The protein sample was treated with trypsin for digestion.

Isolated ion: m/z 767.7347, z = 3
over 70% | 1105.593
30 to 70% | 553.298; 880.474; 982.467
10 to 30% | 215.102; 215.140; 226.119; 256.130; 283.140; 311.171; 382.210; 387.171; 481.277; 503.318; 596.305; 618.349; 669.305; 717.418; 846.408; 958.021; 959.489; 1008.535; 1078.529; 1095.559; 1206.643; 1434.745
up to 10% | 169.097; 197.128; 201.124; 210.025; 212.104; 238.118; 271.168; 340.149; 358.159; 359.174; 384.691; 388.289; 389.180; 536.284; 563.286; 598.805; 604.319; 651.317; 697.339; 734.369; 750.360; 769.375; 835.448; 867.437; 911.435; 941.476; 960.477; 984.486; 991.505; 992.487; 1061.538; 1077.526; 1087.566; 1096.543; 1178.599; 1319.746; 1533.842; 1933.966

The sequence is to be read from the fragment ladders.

With a charge of 3+, the precursor at m/z 767.7347 amounts to 2300.182 Da as a neutral molecule.

y series from the C-terminal end, starting value H2O + H+ (19.018):
y(n) 388.289: +369.271 = a gap, not read here
y(n) 503.318: +115.029 = D
y(n) 618.349: +115.031 = D
y(n) 717.418: +99.069 = V
y(n) 880.474: +163.056 = Y
y(n) 1008.535: +128.061 = Q
y(n) 1105.593: +97.058 = P
y(n) 1206.643: +101.050 = T
y(n) 1319.746: +113.103 = L/I
y(n) 1533.842: +214.096 = possibly D + V
Delta (MH+ - last y): 767.35 = a gap, not read here

Reading from the N-terminal end, the b series starts at a proton (1.007):
b2 169.097: +168.090 = possibly A + P
b3 256.130: +87.033 = S
b4 387.171: +131.041 = M
b(n) 669.305: +282.134 = a gap, not read here
b(n) 867.437: +198.132 = a mass that would fit V + V
b(n) 982.467: +115.030 = D
b(n) 1095.559: +113.092 = L/I

Between the cleavages of b 669.305 and y 1533.842, by the precursor mass: 99.05 = V
Between the cleavages of b 867.437 and y 1533.842, by the precursor mass: 99.08 = V

These steps get as far as [168.090]SM[282.134]VVDLTPQYVDD[369.271], leaving the gaps open. Mass does not tell L from I, so L stands for either.

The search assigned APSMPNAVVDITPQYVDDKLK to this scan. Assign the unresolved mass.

168.090 = AP (calculated 168.090)
282.134 = PNA (calculated 282.133)
369.271 = KLK (calculated 369.274)
Peptide mass: 2300.172 Da (calculated).

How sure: confident, 98%
Fragment ions: 169.10 b2, 197.13 internal IT-H2O, 212.10 internal PN, 215.10 internal VD, 215.14 internal IT, 226.12 internal PQ, 238.12 b3-H2O, 256.13 b3, 283.14 internal PNA, 359.17 a4, 382.21 internal PNAV, 387.17 b4, 388.29 y3, 389.18 internal PQY, 481.28 internal PNAVV, 503.32 y4, 553.30 y9(2+), 596.31 internal PNAVVD, 618.35 y5, 669.31 b7, 717.42 y6, 750.36 b8-H2O, 867.44 b9, 880.47 y7, 958.02 y17(2+), 982.47 b10, 991.51 y8-NH3, 1008.54 y8, 1077.53 b11-H2O, 1078.53 b11-NH3, 1087.57 y9-H2O, 1095.56 b11, 1105.59 y9, 1178.60 b12-H2O, 1206.64 y10, 1319.75 y11, 1434.75 y12, 1533.84 y13